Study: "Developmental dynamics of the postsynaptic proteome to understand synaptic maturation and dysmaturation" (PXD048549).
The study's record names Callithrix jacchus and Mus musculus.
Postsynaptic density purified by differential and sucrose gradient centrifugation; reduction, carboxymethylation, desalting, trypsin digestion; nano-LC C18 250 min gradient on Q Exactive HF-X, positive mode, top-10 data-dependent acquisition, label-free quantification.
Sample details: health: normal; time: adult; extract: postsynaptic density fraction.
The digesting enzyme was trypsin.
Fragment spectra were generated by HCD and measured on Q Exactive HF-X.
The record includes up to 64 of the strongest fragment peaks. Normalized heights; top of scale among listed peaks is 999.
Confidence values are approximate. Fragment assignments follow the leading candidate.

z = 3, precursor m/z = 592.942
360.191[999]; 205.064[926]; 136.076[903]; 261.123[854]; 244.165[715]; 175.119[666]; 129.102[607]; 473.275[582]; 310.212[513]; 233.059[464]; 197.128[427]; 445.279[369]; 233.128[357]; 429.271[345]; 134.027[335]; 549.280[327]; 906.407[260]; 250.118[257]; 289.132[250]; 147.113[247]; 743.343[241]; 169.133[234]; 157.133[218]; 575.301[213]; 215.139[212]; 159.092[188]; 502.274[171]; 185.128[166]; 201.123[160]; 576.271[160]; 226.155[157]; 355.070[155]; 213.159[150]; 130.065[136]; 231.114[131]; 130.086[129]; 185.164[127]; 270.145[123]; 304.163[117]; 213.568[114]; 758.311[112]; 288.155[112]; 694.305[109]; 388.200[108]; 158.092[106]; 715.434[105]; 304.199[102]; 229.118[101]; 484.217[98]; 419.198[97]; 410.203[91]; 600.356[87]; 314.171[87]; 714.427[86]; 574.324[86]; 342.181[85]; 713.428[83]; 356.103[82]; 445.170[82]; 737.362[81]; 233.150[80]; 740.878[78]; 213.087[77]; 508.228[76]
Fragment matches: 205.064 [a2], 136.076 [imm(Y)], 244.165 [y2], 129.102 [y1-H2O], 233.059 [b2], 134.027 [a1], 147.113 [y1], 226.155 [y2-H2O], 130.086 [y1-NH3], 737.362 [y14²⁺]
Best match: C[+58.0055]AAGGQGHAM[+15.9949]IVEAYPK [moderate]